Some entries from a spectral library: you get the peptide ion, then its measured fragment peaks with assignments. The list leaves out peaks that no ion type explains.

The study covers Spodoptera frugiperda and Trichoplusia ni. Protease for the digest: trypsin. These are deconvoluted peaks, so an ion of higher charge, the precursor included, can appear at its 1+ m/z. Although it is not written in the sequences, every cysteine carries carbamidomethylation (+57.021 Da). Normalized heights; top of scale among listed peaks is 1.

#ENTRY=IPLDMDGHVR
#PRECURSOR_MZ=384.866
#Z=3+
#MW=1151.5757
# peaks
175.119=0.46 y1+
183.149=0.91 a2+
201.124=0.09 internal LD-CO
206.127=0.08 y3++
211.144=0.21 b2+
229.118=0.09 internal LD
234.638=0.23 y4++
274.188=0.23 y2+
326.173=0.25 internal PLD
357.671=0.09 y6++
415.186=0.21 y7++
468.268=0.95 y4+
471.726=0.09 y8++
472.229=0.09 y8++ isotope
583.295=0.69 y5+
714.333=0.72 y6+
811.350=0.05 y7-H2O+
829.365=1.00 y7+
942.438=0.44 y8+
Confidence: very high

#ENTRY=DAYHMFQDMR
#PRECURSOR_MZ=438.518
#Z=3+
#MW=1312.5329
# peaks
120.081=0.44 imm(F)
136.076=0.16 imm(Y)
159.077=0.46 a2+
175.119=0.32 y1+
306.160=1.00 y2+
372.165=0.04 internal AYH
432.170=0.11 internal YHM
487.194=0.15 b4+
532.218=0.27 y4-NH3+
549.248=0.10 y4+
618.238=0.04 b5+
679.284=0.04 y5-NH3+
696.309=0.25 y5+
810.329=0.09 y6-NH3+
827.357=0.60 y6+
964.412=0.12 y7+
Confidence: very high